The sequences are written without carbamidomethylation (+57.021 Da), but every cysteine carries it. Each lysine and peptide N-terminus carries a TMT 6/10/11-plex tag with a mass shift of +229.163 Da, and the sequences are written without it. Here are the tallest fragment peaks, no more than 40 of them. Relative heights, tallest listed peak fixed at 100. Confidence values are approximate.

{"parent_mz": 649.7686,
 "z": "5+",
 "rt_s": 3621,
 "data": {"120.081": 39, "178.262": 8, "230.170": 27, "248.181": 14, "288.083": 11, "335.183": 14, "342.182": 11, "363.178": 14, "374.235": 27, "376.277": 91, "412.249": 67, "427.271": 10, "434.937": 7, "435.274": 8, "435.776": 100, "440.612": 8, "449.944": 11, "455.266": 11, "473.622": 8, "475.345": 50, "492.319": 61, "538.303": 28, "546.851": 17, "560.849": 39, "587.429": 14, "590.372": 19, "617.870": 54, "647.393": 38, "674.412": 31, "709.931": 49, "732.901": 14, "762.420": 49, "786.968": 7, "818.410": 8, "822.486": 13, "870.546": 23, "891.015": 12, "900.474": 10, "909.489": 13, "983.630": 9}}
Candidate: KPADLHNLAPGAHPPFLTFN[Deamidated]GDVK
Estimated confidence: high
Close rivals: none close
Modifications: deamidation on N20
Elemental formula: C142[13C]12H237N34[15N]3O39
Calculated mass: 3243.8013 Da
Explained intensity: 87%
Backbone bonds with an ion: 16 of 23
Stretches of unproven order: P2-D4, P10-G11, P14-T18
Marked peaks:
376.277 → y1 +K
475.345 → y2 +V
590.372 → y3 +D
647.393 → y4 +G
762.420 → y5 +N[Deamidated]
909.489 → y6 +F
732.901 → y11^2
587.429 → b1 +K
870.546 → b4 +PAD
435.776 → b4^2
983.630 → b5 +L
492.319 → b5^2
560.849 → b6^2 +H
374.235 → b6^3
617.870 → b7^2 +N
412.249 → b7^3
674.412 → b8^2 +L
449.944 → b8^3
709.931 → b9^2 +A
473.622 → b9^3
786.968 → b11^2 +PG
822.486 → b12^2 +A
891.015 → b13^2 +H
288.083 → internal-N[Deamidated]GD
342.182 → internal-PPF
363.178 → internal-PGAH
455.266 → internal-PPFL
120.081 → immonium F
230.170 → intact tag

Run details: Derived from Cricetulus griseus. Experimental condition: tmt channels: CHO-K1-IgG cells, CHL-YN-IgG cells, lung tissue (triplicates); fraction: 24. The digestion used trypsin. Acquired on Orbitrap Fusion Lumos with HCD.